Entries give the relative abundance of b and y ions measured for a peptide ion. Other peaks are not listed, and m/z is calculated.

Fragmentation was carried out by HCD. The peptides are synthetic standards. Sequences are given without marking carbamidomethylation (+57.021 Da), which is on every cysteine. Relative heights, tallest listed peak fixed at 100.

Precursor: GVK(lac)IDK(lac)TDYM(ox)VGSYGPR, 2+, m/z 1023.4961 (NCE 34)
157.097|8 [b(2)]
175.119|13 [y(1)]
272.172|7 [y(2)]
329.193|19 [y(3)]
357.213|100 [b(3)]
470.297|5 [b(4)]
492.257|10 [y(4)]
579.289|9 [y(5)]
585.324|2 [b(5)]
636.310|34 [y(6)]
735.378|17 [y(7)]
785.440|3 [b(6)]
882.414|11 [y(8)]
1045.477|14 [y(9)]
1160.504|18 [y(10)]
1261.552|28 [y(11)]
1461.668|10 [y(12)]
1576.695|23 [y(13)]
1689.779|12 [y(14)]

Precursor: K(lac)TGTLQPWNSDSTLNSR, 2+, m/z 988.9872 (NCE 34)
175.119|8 [y(1)]
262.151|4 [y(2)]
302.171|15 [b(2)]
359.193|6 [b(3)]
376.194|6 [y(3)]
460.240|9 [b(4)]
489.278|2 [y(4)]
573.324|3 [b(5)]
590.326|2 [y(5)]
638.799|2 [y(11)++]
677.358|29 [y(6)]
694.328|3 [b(12)++]
701.383|2 [b(6)]
792.385|5 [y(7)]
879.417|11 [y(8)]
993.460|12 [y(9)]
1179.539|8 [y(10)]
1276.592|100 [y(11)]
1387.649|11 [b(12)]
1404.650|11 [y(12)]
1517.734|5 [y(13)]
1675.803|4 [y(15)]

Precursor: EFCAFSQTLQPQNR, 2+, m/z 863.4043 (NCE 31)
175.119|12 [y(1)]
277.118|5 [b(2)]
289.162|5 [y(2)]
437.149|7 [b(3)]
492.765|1 [y(8)++]
508.186|6 [b(4)]
514.273|100 [y(4)]
642.332|18 [y(5)]
655.254|5 [b(5)]
742.286|1 [b(6)]
755.416|11 [y(6)]
856.464|19 [y(7)]
870.345|3 [b(7)]
984.522|13 [y(8)]
1071.554|37 [y(9)]
1084.477|1 [b(9)]
1212.535|1 [b(10)]
1218.623|18 [y(10)]
1289.660|7 [y(11)]
1449.690|1 [y(12)]

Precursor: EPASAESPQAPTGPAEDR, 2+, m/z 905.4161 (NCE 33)
175.119|57 [y(1)]
290.146|27 [y(2)]
298.140|6 [b(3)]
419.188|7 [y(3)]
456.209|8 [b(5)]
587.278|100 [y(5)]
745.348|13 [y(7)]
842.400|38 [y(8)]
1065.485|15 [b(11)]
1425.661|11 [y(14)]

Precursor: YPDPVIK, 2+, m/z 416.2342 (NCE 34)
147.113|34 [y(1)]
228.663|3 [y(4)++]
260.197|39 [y(2)]
261.123|3 [b(2)]
334.703|23 [y(6)++]
359.265|5 [y(3)]
376.150|4 [b(3)]
456.318|100 [y(4)]
571.345|20 [y(5)]
572.271|3 [b(5)]
668.398|29 [y(6)]

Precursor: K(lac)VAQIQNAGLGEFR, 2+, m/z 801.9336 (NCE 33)
175.119|20 [y(1)]
300.192|34 [b(2)]
322.187|19 [y(2)]
371.229|33 [b(3)]
451.230|2 [y(3)]
499.287|13 [b(4)]
508.251|13 [y(4)]
612.372|5 [b(5)]
621.336|6 [y(5)]
678.357|24 [y(6)]
749.394|17 [y(7)]
863.437|39 [y(8)]
991.496|70 [y(9)]
1104.580|57 [y(10)]
1152.637|2 [b(11)]
1232.638|33 [y(11)]
1303.675|100 [y(12)]
1402.744|10 [y(13)]

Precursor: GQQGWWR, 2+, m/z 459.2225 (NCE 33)
175.119|61 [y(1)]
186.087|40 [b(2)]
314.146|3 [b(3)]
361.198|45 [y(2)]
547.278|16 [y(3)]
604.299|85 [y(4)]
732.358|100 [y(5)]

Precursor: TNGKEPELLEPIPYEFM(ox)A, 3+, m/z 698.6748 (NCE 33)
216.098|29 [b(2)]
237.090|46 [y(2)]
384.159|28 [y(3)]
401.214|8 [b(4)]
435.222|26 [b(8)++]
530.257|43 [b(5)]
756.352|30 [b(7)]
773.317|97 [y(6)]
869.436|100 [b(8)]
982.520|29 [b(9)]
1111.563|47 [b(10)]
1321.700|18 [b(12)]

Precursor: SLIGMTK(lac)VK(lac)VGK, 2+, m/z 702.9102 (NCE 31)
147.113|42 [y(1)]
201.123|100 [b(2)]
204.134|41 [y(2)]
303.203|32 [y(3)]
401.755|3 [y(6)++]
452.279|12 [y(7)++]
503.319|36 [y(4)]
517.799|15 [y(8)++]
601.347|6 [b(10)++]
602.387|24 [y(5)]
602.852|2 [y(10)++]
603.317|1 [b(6)]
629.857|1 [b(11)++]
802.503|22 [y(6)]
903.551|43 [y(7)]
1034.591|6 [y(8)]
1091.613|53 [y(9)]
1102.618|1 [b(9)]
1201.686|1 [b(10)]
1204.697|20 [y(10)]

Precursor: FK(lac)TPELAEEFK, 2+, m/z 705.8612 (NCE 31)
147.113|20 [y(1)]
294.181|18 [y(2)]
312.155|5 [y(5)++]
348.192|79 [b(2)]
423.224|12 [y(3)]
430.232|2 [b(7)++]
449.239|53 [b(3)]
481.745|11 [y(8)++]
532.269|7 [y(9)++]
552.266|8 [y(4)]
623.304|22 [y(5)]
632.327|3 [y(10)++]
736.388|16 [y(6)]
788.419|9 [b(6)]
865.430|13 [y(7)]
962.483|100 [y(8)]
988.499|2 [b(8)]
1063.531|65 [y(9)]
1117.541|2 [b(9)]
1263.647|3 [y(10)]
1264.610|1 [b(10)]